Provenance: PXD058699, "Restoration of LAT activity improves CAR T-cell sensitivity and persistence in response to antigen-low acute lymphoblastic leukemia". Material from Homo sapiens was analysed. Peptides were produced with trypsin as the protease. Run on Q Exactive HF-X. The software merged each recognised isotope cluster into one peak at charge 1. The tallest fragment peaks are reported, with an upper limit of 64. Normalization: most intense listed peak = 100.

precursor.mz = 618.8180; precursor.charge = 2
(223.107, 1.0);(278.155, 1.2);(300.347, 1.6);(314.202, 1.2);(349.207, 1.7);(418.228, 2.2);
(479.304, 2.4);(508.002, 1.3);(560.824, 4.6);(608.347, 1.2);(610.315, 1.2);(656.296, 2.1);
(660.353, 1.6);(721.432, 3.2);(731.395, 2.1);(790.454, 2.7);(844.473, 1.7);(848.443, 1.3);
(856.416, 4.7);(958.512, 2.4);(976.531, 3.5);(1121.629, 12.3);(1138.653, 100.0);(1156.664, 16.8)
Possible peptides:
1. R[Label:13C(6)]WS[Phospho]LEALNR[Label:13C(6)] (confident, 99%)
Modifications: a heavy SILAC label on R1, phosphorylation on S3 and a heavy SILAC label on R9
Share of listed intensity explained: 16%
Backbone bonds with an ion: 4 of 8
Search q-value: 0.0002
Taxon: Homo sapiens
Precursor neutral mass: 1235.621 Da
Order not fixed by the main ion series: R1-W2, A6-R9
Interpreted peaks:
mz,ion
278.155,y2-NH3
349.207,b2
418.228,b3-H3PO4
479.304,y4
608.347,y5
610.315,p-NH3²⁺
660.353,b5-H3PO4
721.432,y6
731.395,b6-H3PO4
790.454,y7-H3PO4
844.473,b7-H3PO4
958.512,b8-H3PO4
976.531,y8-H3PO4